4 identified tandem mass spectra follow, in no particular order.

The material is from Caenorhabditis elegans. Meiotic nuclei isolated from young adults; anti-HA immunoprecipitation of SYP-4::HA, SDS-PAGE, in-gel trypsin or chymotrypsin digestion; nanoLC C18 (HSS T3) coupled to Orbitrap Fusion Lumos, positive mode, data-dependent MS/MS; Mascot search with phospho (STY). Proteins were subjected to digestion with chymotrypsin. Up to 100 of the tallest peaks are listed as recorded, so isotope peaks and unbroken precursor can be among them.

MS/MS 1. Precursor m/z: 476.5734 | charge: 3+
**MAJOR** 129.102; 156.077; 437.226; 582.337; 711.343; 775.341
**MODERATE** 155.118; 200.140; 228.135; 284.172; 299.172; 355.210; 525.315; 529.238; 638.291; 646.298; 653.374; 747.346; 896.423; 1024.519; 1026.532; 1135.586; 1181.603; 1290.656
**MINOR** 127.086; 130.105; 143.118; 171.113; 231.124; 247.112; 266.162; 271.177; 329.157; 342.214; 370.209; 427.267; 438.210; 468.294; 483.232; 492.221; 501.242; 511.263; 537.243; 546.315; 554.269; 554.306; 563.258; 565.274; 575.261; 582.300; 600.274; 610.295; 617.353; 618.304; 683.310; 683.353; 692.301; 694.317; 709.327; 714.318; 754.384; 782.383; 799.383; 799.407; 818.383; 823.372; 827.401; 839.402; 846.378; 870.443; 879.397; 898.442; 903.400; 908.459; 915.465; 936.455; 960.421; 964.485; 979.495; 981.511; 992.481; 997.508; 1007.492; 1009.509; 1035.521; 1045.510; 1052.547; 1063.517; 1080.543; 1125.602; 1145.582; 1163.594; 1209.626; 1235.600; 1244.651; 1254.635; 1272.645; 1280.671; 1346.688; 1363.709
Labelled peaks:
- y1, 156.077
- y2, 284.172
- y3, 355.210
- y4, 468.294
- y5, 525.315
- y6, 582.337
- y7, 653.374
- y12, 1181.603
- y13, 1280.671
- b2, 247.112
- b5, 575.261
- b6, 646.298
- b7, 775.341
- b8, 846.378
- b9, 903.400
- b10, 960.421
- b13, 1272.645
- y2-H2O, 266.162
- y12-H2O, 1163.594
- y12-H2O++, 582.300
- b5-CH4SO, 511.263
- b7-CH4SO, 711.343
- b8-CH4SO, 782.383
- b9-CH4SO, 839.402
- b10-CH4SO, 896.423
- b11-CH4SO, 1009.509
- b12-CH4SO, 1080.543
- b13-H2O, 1254.635
- a6, 618.304
- a7, 747.346
- a8, 818.383
- a13, 1244.651
- internal GGI, 228.135
- internal AGGI, 299.172
- internal GRD, 329.157
Call: M[+15.9949]VGRDAEAGGIAKH
Confidence: confident
Calculated monoisotopic mass: 1426.6987 Da; Error: -0.2 ppm; Intensity explained: 52%; Species: Caenorhabditis elegans; Residues the ladder does not order: G3-D5

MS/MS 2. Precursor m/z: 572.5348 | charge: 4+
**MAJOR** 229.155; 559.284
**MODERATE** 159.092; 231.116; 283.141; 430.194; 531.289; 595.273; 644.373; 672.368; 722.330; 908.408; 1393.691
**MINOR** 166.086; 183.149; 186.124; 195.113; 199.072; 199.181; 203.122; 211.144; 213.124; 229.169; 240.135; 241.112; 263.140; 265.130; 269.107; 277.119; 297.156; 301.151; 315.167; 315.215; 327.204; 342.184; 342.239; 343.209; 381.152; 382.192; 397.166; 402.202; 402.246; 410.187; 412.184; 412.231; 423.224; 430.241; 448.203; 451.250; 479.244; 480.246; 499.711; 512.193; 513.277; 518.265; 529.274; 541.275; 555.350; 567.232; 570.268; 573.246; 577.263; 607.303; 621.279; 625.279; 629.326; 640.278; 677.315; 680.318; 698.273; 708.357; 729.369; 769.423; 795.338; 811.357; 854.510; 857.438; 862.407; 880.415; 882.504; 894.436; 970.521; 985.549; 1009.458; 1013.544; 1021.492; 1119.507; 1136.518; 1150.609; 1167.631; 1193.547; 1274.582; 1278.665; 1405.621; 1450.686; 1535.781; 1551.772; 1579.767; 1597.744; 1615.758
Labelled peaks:
- y1, 166.086
- y3, 423.224
- y4, 480.246
- y5, 595.273
- y6, 708.357
- y7, 894.436
- y8, 1009.458
- y10, 1274.582
- y11, 1405.621
- y13, 1615.758
- b3, 343.209
- b4, 430.241
- b5, 559.284
- b6, 672.368
- b7, 769.423
- b8, 882.504
- b9, 1013.544
- b10, 1150.609
- b11, 1278.665
- b12, 1393.691
- b13, 1579.767
- y2-H2O, 277.119
- y5-H2O, 577.263
- y9-H2O, 1119.507
- y13-H2O, 1597.744
- b4-H2O, 412.231
- b5-H2O, 541.275
- a3, 315.215
- a4, 402.246
- a5, 531.289
- a6, 644.373
- a8, 854.510
- a9, 985.549
- a13, 1551.772
- internal LP-CO, 183.149
- internal GK, 186.124
- internal LP, 211.144
- internal MH-CO, 241.112
- internal MH, 269.107
- internal GKE-H2O, 297.156
- internal N[+0.9840]GK, 301.151
- internal GKE, 315.167
- internal PIM, 342.184
- internal HQD, 381.152
- internal IMH, 382.192
- internal MHQ, 397.166
- internal N[+0.9840]GKE, 430.194
- internal PIMH, 479.244
- internal MHQD, 512.193
- internal HQDW, 567.232
- internal PIMHQ, 607.303
- internal PIMHQD, 722.330
- W immonium, 159.092
Call: RSVSELPIMHQDWLN[+0.9840]GKEF
Confidence: confident
Calculated monoisotopic mass: 2286.1103 Da; Error: -0.1 ppm; Intensity explained: 66%; Residues the ladder does not order: R1-V3, K17-E18

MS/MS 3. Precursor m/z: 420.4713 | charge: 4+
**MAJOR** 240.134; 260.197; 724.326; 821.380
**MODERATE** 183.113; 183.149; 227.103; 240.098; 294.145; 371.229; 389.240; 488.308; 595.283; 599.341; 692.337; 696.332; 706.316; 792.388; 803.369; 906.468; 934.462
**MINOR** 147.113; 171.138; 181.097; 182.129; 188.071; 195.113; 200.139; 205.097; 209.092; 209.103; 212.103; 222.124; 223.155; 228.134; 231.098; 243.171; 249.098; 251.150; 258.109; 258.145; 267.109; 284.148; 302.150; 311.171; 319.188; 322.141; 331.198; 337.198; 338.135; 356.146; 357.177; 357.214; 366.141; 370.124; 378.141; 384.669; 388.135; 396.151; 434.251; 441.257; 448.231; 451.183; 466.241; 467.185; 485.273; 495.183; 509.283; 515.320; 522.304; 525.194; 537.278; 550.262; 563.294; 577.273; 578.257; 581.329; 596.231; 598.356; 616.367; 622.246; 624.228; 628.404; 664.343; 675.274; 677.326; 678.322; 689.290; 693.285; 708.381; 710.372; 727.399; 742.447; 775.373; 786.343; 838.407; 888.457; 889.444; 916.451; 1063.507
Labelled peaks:
- y2, 260.197
- y3, 389.240
- y4, 488.308
- y5, 616.367
- b2, 200.139
- b3, 337.198
- b4, 466.241
- b5, 595.283
- b6, 724.326
- b7, 821.380
- b8, 934.462
- b9, 1063.507
- y2-NH3, 243.171
- y3-H2O, 371.229
- y5-H2O, 598.356
- y5-NH3, 599.341
- y6-H2O, 727.399
- b2-H2O, 182.129
- b2-NH3, 183.113
- b3-H2O, 319.188
- b4-H2O, 448.231
- b5-H2O, 577.273
- b5-NH3, 578.257
- b6-H2O, 706.316
- b7-H2O, 803.369
- b8-H2O, 916.451
- a6, 696.332
- a8, 906.468
- internal EP-H2O, 209.092
- internal AH, 209.103
- internal EP, 227.103
- internal QV, 228.134
- internal EQ-H2O, 240.098
- internal EK-H2O, 240.134
- internal HE-H2O, 249.098
- internal EQ, 258.109
- internal EK, 258.145
- internal HE, 267.109
- internal EEP-H2O, 338.135
- internal EEP, 356.146
- internal EQV, 357.177
- internal VEK, 357.214
- internal EEE-H2O, 370.124
- internal HEE-H2O, 378.141
- internal EEE, 388.135
- internal HEE, 396.151
- internal AHEE, 467.185
- internal QVEK, 485.273
- internal HEEE, 525.194
Call: KAHEEEPIEQVEKL
Confidence: confident
Calculated monoisotopic mass: 1677.8574 Da; Error: -0.8 ppm; Intensity explained: 72%; Species: Caenorhabditis elegans; Residues the ladder does not order: K1-A2, K13-L14

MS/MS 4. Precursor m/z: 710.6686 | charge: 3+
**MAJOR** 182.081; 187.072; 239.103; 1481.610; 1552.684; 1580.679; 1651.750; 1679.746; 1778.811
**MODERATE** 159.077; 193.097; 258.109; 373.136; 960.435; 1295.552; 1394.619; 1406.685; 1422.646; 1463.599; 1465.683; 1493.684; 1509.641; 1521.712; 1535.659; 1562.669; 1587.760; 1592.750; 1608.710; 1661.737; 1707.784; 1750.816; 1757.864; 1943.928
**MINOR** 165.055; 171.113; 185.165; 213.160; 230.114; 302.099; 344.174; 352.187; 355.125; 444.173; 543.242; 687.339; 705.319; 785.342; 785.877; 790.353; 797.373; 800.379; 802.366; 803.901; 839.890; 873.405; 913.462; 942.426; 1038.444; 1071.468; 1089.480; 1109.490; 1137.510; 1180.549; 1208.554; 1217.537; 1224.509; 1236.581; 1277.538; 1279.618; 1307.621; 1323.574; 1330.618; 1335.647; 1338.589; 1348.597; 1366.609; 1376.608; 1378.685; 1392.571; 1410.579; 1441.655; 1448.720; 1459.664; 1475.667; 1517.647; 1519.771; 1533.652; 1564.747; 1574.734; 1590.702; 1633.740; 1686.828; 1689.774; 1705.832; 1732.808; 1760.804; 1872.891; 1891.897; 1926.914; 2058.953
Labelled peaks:
- y1, 182.081
- y2, 239.103
- y3, 352.187
- y7, 802.366
- y8, 873.405
- y9, 960.435
- y10, 1089.480
- y11, 1217.537
- y12, 1330.618
- y13, 1459.664
- y14, 1587.760
- y15, 1686.828
- y16, 1757.864
- y17, 1872.891
- y18, 1943.928
- y19, 2058.953
- b2, 187.072
- b3, 258.109
- b4, 373.136
- b5, 444.173
- b6, 543.242
- b8, 800.379
- b9, 913.462
- b14, 1481.610
- b15, 1580.679
- b16, 1679.746
- b17, 1778.811
- b18, 1891.897
- y9-H2O, 942.426
- y10-H2O, 1071.468
- y13-H2O, 1441.655
- y14-NH3++, 785.877
- y18-NH3, 1926.914
- b4-H2O, 355.125
- b14-H2O, 1463.599
- b15-H2O, 1562.669
- b16-H2O, 1661.737
- b17-H2O, 1760.804
- a2, 159.077
- a3, 230.114
- a15, 1552.684
- a16, 1651.750
- a17, 1750.816
- internal AV, 171.113
- internal VI-CO, 185.165
- internal VI, 213.160
- internal DAD, 302.099
Call: ADADAVKELQESADVVVIGY with a calcium ion in place of two protons (+37.947 Da) (unlocalised)
Confidence: fairly confident
Species: Caenorhabditis elegans